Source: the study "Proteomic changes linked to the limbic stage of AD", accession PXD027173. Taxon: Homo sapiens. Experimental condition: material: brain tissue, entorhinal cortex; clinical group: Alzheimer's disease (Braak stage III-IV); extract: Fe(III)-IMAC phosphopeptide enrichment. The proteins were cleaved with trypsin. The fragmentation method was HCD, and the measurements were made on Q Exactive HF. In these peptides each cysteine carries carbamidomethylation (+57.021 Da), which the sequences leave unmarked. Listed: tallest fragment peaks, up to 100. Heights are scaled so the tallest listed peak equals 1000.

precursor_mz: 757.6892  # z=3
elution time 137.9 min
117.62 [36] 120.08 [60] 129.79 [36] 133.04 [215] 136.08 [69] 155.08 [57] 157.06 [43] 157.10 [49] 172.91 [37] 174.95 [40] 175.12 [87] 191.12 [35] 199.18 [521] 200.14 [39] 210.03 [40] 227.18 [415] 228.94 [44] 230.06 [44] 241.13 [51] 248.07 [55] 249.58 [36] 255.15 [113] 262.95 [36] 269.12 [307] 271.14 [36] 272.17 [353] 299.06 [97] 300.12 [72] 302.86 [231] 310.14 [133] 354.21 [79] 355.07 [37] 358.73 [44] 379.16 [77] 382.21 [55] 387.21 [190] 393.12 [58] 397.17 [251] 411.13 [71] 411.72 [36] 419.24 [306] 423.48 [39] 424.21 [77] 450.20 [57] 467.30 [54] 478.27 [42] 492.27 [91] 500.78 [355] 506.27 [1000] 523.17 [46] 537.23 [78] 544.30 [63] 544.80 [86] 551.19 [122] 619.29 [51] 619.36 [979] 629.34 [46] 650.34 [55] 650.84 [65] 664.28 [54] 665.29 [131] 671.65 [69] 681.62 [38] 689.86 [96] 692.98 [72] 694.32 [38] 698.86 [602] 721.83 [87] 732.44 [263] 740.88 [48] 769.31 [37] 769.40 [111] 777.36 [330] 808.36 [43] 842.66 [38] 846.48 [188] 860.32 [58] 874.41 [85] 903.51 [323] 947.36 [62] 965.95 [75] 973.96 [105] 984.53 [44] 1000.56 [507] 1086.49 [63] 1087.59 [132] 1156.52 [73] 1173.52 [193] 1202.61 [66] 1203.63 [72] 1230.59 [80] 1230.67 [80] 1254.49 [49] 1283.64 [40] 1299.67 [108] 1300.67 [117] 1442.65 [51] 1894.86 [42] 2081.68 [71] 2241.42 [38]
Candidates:
1) LLCSYGT[+79.9663]PPDSPGNLLSFPR (95%)
2) LLCS[+79.9663]YGTPPDSPGNLLSFPR (5%)
Modified residues: phosphorylation on T7; Molecular formula: C98H152N25O33PS; Mass error: +0.7 ppm; Explained intensity: 74%; Bond coverage: 16 of 19; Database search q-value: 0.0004; From protein: Phosphatidylinositol 5-phosphate 4-kinase type-2 beta (PIP4K2B, P78356); Location: 316-335; Organism: Homo sapiens
Fragment annotation (first sequence): 120.08 is F immonium, 133.04 is C(cam) immonium, 136.08 is Y immonium, 155.08 is int PG, 175.12 is y1, 199.18 is a2, 227.18 is b2, 230.06 is int CS-H2O, 248.07 is int CS, 255.15 is y2-NH3, 269.12 is int PGN, 272.17 is y2, 300.12 is int PDS, 310.14 is int PPD, 382.21 is int PGNL, 387.21 is b3, 393.12 is int CSY-H2O, 397.17 is int PPDS, 411.13 is int CSY, 419.24 is y3, 492.27 is y9-NH3++, 500.78 is y9++, 506.27 is y4, 544.30 is y10++, 544.80 is y10++ iso1, 619.29 is b5-H2O, 619.36 is y5, 650.34 is y12++, 650.84 is y12++ iso1, 689.86 is y13-H2O++, 694.32 is b6, 698.86 is y13++, 732.44 is y6, 777.36 is b7-H3PO4, 846.48 is y7, 874.41 is b8-H3PO4, 903.51 is y8, 973.96 is y18-H3PO4++, 1000.56 is y9, 1086.49 is b10-H3PO4, 1087.59 is y10, 1173.52 is b11-H3PO4, 1202.61 is y11, 1299.67 is y12, 1300.67 is y12 iso1